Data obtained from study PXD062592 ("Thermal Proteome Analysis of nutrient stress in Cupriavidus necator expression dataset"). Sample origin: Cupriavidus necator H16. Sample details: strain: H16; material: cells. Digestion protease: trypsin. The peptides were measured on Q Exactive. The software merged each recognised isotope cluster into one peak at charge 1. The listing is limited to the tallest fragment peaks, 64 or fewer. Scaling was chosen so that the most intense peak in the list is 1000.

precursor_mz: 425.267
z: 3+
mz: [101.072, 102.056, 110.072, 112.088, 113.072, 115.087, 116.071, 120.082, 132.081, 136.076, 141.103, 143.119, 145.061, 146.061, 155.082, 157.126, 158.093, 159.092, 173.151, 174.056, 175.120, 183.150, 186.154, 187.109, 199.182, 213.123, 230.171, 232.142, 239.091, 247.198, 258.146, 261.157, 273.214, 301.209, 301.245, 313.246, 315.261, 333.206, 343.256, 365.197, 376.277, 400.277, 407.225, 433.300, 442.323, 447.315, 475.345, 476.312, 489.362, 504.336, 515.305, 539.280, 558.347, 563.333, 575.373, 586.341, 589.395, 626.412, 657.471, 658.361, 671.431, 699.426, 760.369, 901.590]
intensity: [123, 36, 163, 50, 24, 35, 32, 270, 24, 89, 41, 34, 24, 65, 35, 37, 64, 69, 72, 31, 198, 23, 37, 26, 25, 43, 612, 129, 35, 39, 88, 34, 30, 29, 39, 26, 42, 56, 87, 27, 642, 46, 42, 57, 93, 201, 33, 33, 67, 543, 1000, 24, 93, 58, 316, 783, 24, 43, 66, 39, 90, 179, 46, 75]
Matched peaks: 376.277 (y1 +K[TMT6plex]); 447.315 (y2 +A); 504.336 (y3 +G); 575.373 (y4 +A); 343.256 (b1 +[TMT6plex]-I); 400.277 (b2 +G); 515.305 (b3 +D); 586.341 (b4 +A); 699.426 (b5 +I); 558.347 (y4-NH3); 671.431 (y5-NH3); 315.261 (a1); 230.171 (whole tag)
Interpretation: [TMT6plex]-IGDAIAGAK[TMT6plex]
Estimated probability: 99%
Modified residues: a TMT 6/10/11-plex tag on the N-terminus and a TMT 6/10/11-plex tag on K9 | Chemical formula: C51[13C]8H102N12[15N]2O16 | Theoretical neutral mass: 1272.7807 Da | Intensity explained: 61% | Protein match: ABC-type transporter, periplasmic component: HAAT family (livK1, Q0K8G3) | Location: 312-320 | Taxon: Cupriavidus necator | Precursor neutral mass: 1272.779 Da | Cleavage: one end was not made by the enzyme | Residues whose order the peaks leave open: none